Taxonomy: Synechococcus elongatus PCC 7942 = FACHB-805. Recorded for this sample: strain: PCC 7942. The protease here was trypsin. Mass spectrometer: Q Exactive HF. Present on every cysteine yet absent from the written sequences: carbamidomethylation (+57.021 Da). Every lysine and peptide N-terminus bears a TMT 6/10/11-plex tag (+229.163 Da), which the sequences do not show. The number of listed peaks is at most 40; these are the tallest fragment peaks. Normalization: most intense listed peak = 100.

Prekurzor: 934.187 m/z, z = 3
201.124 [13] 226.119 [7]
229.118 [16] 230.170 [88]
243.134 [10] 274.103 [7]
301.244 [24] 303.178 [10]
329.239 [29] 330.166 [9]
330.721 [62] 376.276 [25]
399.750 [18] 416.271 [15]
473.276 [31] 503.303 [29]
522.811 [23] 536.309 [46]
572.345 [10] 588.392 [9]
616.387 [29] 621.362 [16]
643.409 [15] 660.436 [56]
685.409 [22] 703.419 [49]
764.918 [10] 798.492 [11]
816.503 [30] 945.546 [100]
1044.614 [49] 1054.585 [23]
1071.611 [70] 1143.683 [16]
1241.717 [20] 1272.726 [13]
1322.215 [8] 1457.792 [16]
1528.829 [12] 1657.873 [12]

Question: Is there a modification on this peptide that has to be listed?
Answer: Negative.

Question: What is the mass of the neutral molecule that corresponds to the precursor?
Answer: Using (m/z − 1.00728) × 3, the mass is 2799.539 Da.

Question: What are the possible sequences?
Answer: VSSLSLEVVEASEGLPQADQRK, 99%

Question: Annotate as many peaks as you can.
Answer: 201.124 [int(SL)] | 226.119 [int(PQ)] | 229.118 [int(EV)] | 230.170 [tag ion] | 243.134 [int(LE)] | 274.103 [int(SEG)] | 301.244 [a1] | 329.239 [b1] | 330.166 [int(SLE)] | 330.721 [y3++] | 376.276 [y1] | 416.271 [b2] | 503.303 [b3] | 536.309 [y7++] | 588.392 [a4] | 616.387 [b4] | 621.362 [y9++] | 643.409 [y3-NH3] | 660.436 [y3] | 685.409 [b5-H2O] | 703.419 [b5] | 764.918 [y12++] | 798.492 [b6-H2O] | 816.503 [b6] | 945.546 [b7] | 1044.614 [b8] | 1054.585 [y7-NH3] | 1071.611 [y7] | 1143.683 [b9] | 1241.717 [y9] | 1272.726 [b10] | 1457.792 [y11] | 1528.829 [y12] | 1657.873 [y13]

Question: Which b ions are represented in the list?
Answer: b1, b2, b3, b4, b5, b6, b7, b8, b9 and b10.